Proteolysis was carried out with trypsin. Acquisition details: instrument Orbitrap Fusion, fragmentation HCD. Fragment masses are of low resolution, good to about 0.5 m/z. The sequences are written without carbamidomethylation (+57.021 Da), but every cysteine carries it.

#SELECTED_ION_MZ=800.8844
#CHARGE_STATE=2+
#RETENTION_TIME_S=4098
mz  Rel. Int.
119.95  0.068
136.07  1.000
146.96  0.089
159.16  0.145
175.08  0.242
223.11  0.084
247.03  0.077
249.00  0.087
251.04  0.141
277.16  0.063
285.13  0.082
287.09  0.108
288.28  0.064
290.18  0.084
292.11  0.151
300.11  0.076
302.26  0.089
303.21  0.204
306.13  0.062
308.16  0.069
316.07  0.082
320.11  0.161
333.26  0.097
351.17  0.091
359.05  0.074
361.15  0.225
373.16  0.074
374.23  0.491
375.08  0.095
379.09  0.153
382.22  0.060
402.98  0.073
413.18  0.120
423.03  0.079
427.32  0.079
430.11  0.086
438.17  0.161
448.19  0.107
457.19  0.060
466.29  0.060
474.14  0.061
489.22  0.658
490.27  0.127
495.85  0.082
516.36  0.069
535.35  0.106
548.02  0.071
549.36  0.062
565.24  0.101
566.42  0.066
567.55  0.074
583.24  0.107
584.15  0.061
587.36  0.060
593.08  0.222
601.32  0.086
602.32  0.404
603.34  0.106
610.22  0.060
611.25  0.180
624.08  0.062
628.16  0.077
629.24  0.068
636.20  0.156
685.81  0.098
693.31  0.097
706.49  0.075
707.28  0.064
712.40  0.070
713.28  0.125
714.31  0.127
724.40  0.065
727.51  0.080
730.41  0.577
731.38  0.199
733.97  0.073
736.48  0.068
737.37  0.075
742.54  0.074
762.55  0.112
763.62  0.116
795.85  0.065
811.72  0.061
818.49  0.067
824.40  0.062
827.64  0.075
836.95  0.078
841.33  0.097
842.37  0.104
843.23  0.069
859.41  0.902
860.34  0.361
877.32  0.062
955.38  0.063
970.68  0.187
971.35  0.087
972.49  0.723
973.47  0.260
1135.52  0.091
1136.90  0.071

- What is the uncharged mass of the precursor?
  From (m/z − 1.00728) × 2 we get 1599.754 Da.

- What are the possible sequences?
  AGYSSYLEQLDAQR
Estimated confidence: 99%
Other possibilities: n/a

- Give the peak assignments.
  * 136.07 = immonium Y
* 175.08 = y1
* 285.13 = y2-H2O
* 292.11 = b3
* 303.21 = y2
* 351.17 = a4
* 361.15 = b4-H2O
* 374.23 = y3
* 375.08 = y3 isotope
* 379.09 = b4
* 430.11 = y7^2
* 438.17 = a5
* 448.19 = b5-H2O
* 466.29 = b5
* 489.22 = y4
* 490.27 = y4 isotope
* 601.32 = a6
* 602.32 = y5
* 603.34 = y5 isotope
* 611.25 = b6-H2O
* 629.24 = b6
* 712.40 = y6-H2O
* 714.31 = a7
* 724.40 = b7-H2O
* 730.41 = y6
* 731.38 = y6 isotope
* 842.37 = y7-NH3
* 843.23 = y7-NH3 isotope
* 859.41 = y7
* 860.34 = y7 isotope
* 955.38 = y8-NH3
* 972.49 = y8
* 973.47 = y8 isotope
* 1135.52 = y9

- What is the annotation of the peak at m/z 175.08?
  The peak at m/z 175.08 comes from y1, that is, the last residue (R), charge 1+.

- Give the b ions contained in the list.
  b3, b4, b5 and b6.

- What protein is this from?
  Efflux transporter outer membrane subunit (HKX05_00070, A0A7Y7QWP4, Sphingomonas sanguinis), residues 408 to 421 (other genes whose proteins hold it: 4).